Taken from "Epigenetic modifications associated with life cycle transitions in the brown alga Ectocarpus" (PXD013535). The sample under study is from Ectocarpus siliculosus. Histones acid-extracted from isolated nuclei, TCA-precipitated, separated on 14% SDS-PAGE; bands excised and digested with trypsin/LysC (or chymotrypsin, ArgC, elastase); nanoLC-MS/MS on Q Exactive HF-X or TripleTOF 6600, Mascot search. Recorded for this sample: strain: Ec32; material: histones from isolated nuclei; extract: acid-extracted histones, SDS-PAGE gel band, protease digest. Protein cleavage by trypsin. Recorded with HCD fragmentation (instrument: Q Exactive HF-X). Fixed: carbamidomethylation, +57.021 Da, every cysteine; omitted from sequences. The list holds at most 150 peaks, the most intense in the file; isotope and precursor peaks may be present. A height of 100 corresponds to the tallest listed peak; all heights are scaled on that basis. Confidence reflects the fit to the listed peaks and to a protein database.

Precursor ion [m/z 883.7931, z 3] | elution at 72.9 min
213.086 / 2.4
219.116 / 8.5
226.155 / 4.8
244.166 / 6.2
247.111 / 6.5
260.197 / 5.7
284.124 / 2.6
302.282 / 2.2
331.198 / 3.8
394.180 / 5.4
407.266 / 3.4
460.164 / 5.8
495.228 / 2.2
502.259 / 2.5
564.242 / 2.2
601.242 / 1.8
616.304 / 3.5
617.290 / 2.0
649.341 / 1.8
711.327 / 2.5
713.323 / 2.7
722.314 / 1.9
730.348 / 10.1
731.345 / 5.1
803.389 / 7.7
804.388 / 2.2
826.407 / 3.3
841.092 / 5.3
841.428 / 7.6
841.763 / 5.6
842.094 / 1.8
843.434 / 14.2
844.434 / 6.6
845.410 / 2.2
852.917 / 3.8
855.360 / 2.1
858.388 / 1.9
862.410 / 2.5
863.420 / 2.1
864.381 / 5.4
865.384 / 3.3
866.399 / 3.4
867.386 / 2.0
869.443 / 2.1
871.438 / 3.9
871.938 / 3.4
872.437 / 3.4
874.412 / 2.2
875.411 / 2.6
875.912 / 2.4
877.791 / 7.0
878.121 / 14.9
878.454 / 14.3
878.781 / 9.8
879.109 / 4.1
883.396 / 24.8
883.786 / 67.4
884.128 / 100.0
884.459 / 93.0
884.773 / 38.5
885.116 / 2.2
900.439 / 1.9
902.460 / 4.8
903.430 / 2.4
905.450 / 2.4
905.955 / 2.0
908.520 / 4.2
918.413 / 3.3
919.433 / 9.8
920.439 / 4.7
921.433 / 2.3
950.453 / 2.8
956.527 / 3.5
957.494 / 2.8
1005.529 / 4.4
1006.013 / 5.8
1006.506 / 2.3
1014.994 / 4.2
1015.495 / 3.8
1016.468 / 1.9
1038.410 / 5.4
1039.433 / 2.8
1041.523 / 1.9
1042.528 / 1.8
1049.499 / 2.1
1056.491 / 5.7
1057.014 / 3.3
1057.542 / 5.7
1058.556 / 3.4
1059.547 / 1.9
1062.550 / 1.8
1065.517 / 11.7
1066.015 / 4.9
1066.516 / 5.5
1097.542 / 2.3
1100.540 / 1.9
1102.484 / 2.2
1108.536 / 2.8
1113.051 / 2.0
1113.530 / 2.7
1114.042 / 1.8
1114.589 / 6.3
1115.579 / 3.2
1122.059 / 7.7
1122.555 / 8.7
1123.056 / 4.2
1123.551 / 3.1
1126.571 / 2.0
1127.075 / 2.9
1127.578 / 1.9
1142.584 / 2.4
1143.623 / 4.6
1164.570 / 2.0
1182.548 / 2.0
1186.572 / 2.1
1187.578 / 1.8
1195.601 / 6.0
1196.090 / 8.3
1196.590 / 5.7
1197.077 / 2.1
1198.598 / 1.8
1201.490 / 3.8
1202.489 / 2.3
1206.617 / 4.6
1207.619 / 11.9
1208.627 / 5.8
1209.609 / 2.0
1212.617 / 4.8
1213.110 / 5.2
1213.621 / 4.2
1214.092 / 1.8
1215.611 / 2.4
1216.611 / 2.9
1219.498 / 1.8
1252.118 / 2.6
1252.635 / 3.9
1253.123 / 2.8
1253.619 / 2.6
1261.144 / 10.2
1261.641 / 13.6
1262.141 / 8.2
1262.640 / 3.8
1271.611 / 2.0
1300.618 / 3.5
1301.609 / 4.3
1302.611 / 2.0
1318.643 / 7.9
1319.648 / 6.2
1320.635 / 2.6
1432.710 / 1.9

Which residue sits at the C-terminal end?
Lysine, written K.

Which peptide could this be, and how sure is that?
KPGDEISITAERVTEDGTETLFLK (confidence 0.99)

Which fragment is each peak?
b2+ 226.155 | y2+ 260.197 | y3+ 407.266 | b12++ 649.341 | y23+++ 841.092 | y23+++ iso1 841.428 | y23+++ iso2 841.763 | y23+++ iso3 842.094 | b16++ 871.438 | b16++ iso1 871.938 | b16++ iso2 872.437 | precursor-H2O+++ 877.791 | precursor-NH3+++ 878.121 | precursor-NH3+++ iso1 878.454 | precursor-NH3+++ iso2 878.781 | precursor-NH3+++ iso3 879.109 | y8+ 908.520 | y18++ 1005.529 | b19++ 1014.994 | b19++ iso1 1015.495 | b20-NH3++ 1057.014 | b20++ 1065.517 | b20++ iso1 1066.015 | b20++ iso2 1066.516 | b21-H2O++ 1113.051 | b21-NH3++ 1113.530 | b21++ 1122.059 | b21++ iso1 1122.555 | b21++ iso2 1123.056 | b21++ iso3 1123.551 | y20++ 1126.571 | y20++ iso1 1127.075 | y20++ iso2 1127.578 | b22-H2O++ 1186.572 | b22++ 1195.601 | y22++ 1212.617 | y22++ iso1 1213.110 | y22++ iso2 1213.621 | b23++ 1252.118 | y23-NH3++ 1252.635 | y23++ 1261.144 | y23++ iso1 1261.641 | y23++ iso2 1262.141 | y23++ iso3 1262.640